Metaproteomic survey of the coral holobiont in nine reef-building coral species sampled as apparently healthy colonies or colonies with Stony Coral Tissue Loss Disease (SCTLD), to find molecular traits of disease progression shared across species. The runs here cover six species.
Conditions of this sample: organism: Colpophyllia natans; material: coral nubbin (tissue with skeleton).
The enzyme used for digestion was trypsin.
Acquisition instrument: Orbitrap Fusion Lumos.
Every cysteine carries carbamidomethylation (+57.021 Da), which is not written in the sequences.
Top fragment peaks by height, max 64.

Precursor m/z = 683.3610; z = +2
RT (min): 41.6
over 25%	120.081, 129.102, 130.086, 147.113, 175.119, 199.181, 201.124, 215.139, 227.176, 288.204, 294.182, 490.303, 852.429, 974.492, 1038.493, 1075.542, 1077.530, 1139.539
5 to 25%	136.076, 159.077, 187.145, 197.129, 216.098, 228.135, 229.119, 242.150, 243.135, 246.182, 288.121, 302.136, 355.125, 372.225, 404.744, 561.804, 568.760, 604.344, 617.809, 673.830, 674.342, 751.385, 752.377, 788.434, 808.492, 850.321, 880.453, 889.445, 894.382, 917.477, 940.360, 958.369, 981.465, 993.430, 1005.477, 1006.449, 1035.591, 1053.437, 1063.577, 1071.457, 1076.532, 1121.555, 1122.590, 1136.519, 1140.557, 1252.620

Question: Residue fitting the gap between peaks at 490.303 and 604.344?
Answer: Observed difference: 114.041. Matching residue: asparagine (N). Residue mass: 114.043.

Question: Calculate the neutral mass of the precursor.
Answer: In daltons, 1364.707, from (m/z − 1.00728) × 2.

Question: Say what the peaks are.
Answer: 199.181 a2, 1139.539 y10, 1075.542 y10-CH4SO, 147.113 y1, 227.176 b2, 1038.493 y9, 490.303 y4, 129.102 y1-H2O, 120.081 immonium F, 852.429 y7, 130.086 y1-NH3, 974.492 y9-CH4SO, 604.344 y5, 788.434 y7-CH4SO, 1252.620 y11, 288.121 internal TGE, 617.809 y11-H2O²⁺, 246.182 y2, 751.385 y6, 917.477 y8-CH4SO, 981.465 y8

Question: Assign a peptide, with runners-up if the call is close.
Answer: ILTGETM[Oxidation]NPFVK - 99%